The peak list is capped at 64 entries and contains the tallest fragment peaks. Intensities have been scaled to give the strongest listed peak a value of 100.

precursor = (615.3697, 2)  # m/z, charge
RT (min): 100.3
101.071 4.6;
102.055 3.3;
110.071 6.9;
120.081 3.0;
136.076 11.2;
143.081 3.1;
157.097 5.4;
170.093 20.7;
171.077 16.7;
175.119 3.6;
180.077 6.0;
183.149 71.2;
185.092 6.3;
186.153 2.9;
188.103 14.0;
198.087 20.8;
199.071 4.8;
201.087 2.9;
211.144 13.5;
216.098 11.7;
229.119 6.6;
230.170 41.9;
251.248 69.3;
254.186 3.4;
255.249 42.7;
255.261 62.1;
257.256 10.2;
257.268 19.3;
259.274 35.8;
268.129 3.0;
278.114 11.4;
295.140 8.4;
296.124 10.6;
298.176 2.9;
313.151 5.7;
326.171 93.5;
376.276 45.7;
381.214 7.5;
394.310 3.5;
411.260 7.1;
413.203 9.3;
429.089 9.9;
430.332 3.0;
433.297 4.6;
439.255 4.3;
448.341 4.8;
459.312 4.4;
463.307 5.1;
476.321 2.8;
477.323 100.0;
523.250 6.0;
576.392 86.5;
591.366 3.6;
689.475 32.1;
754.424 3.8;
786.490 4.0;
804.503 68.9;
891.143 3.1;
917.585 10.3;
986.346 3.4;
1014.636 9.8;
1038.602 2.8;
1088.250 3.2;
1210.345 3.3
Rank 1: QSPIDIVTK(tmt) (very strong, 99%)
Mods: a TMT 6/10/11-plex tag on K9 | Molecular formula: C52[13C]4H97N12[15N]O17 | Monoisotopic mass: 1228.7230 Da | Intensity explained: 63% | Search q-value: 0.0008 | Neutral mass: 1228.725 Da
Annotated peaks:
101.071 4.6 [a1];
102.055 3.3 [?];
110.071 6.9 [?];
120.081 3.0 [?];
136.076 11.2 [?];
143.081 3.1 [?];
157.097 5.4 [int SP-28];
170.093 20.7 [?];
171.077 16.7 [?];
175.119 3.6 [?];
180.077 6.0 [?];
183.149 71.2 [int PI-28];
185.092 6.3 [int SP];
186.153 2.9 [?];
188.103 14.0 [a2];
198.087 20.8 [b2-18];
199.071 4.8 [b2-17];
201.087 2.9 [?];
211.144 13.5 [int PI];
216.098 11.7 [b2];
229.119 6.6 [int ID];
230.170 41.9 [cleaved tag];
251.248 69.3 [?];
254.186 3.4 [?];
255.249 42.7 [?];
255.261 62.1 [?];
257.256 10.2 [?];
257.268 19.3 [?];
259.274 35.8 [?];
268.129 3.0 [?];
278.114 11.4 [?];
295.140 8.4 [b3-18];
296.124 10.6 [b3-17];
298.176 2.9 [int SPI];
313.151 5.7 [b3];
326.171 93.5 [int PID];
376.276 45.7 [y1];
381.214 7.5 [?];
394.310 3.5 [?];
411.260 7.1 [?];
413.203 9.3 [int SPID];
429.089 9.9 [?];
430.332 3.0 [?];
433.297 4.6 [?];
439.255 4.3 [int PIDI];
448.341 4.8 [?];
459.312 4.4 [y2-18];
463.307 5.1 [?];
476.321 2.8 [?];
477.323 100.0 [y2];
523.250 6.0 [b5-18];
576.392 86.5 [y3];
591.366 3.6 [?];
689.475 32.1 [y4];
754.424 3.8 [?];
786.490 4.0 [y5-18];
804.503 68.9 [y5];
891.143 3.1 [?];
917.585 10.3 [y6];
986.346 3.4 [?];
1014.636 9.8 [y7];
1038.602 2.8 [?];
1088.250 3.2 [?];
1210.345 3.3 [?]

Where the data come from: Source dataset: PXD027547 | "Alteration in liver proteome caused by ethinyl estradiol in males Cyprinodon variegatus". Source organism: Cyprinodon variegatus. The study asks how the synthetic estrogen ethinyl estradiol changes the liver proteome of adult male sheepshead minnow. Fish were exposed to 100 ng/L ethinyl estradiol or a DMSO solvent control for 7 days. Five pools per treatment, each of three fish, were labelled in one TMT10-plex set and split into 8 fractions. Conditions of this sample: run type: fraction series; material: liver; sex: male; TMT mix: 5 ethinyl estradiol 100 ng/L pools and 5 solvent control (DMSO) pools; time: 7 days exposure. Digested with trypsin. MS/MS acquired on LTQ Orbitrap Elite.